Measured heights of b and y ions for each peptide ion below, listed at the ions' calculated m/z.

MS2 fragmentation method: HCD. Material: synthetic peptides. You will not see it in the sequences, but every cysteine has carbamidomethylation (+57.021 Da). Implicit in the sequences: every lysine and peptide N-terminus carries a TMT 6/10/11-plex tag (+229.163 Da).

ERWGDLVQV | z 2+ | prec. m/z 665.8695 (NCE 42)
118.0863;2 [y1] 246.1448;2 [y2]
437.2245;100 [b5++] 493.7665;12 [b6++]
515.3139;2 [b2] 543.3007;4 [b7++]
607.3300;2 [b8++] 758.4147;1 [b4]
873.4417;30 [b5] 986.5257;7 [b6]
1085.5941;2 [b7]

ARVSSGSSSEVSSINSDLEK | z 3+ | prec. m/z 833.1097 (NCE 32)
376.2757;42 [y1] 467.7558;3 [y6++]
481.2668;3 [b8++] 505.3183;36 [y2]
524.7828;7 [b9++] 589.3041;100 [b10++]
618.4024;44 [y3] 638.8384;66 [b11++]
682.3544;63 [b12++] 725.3854;5 [y11++]
725.8704;61 [b13++] 733.4293;37 [y4]
782.4124;25 [b14++] 820.4614;54 [y5]
839.4339;44 [b15++] 874.4944;5 [b7]
882.9499;14 [b16++] 934.5043;86 [y6]
940.4634;37 [b17++] 961.5264;3 [b8]
997.0054;7 [b18++] 1047.5884;19 [y7]
1061.5267;8 [b19++] 1134.6204;15 [y8]
1177.6011;19 [b10] 1221.6525;19 [y9]
1276.6694;10 [b11] 1363.7015;5 [b12]
1450.7335;5 [b13]

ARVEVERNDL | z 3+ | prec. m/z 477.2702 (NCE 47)
132.1019;15 [y1] 229.1579;45 [b2++]
247.1288;7 [y2] 278.6920;5 [b3++]
301.2073;38 [b1] 343.2133;100 [b4++]
361.1718;1 [y3] 392.7476;19 [b5++]
457.2689;48 [b6++] 517.2729;14 [y4]
535.3194;5 [b7++] 556.3768;2 [b3]
592.3409;1 [b8++] 646.3155;15 [y5]
685.4194;8 [b4] 745.3839;13 [y6]
784.4879;2 [b5] 874.4265;6 [y7]
913.5305;4 [b6] 973.4949;5 [y8]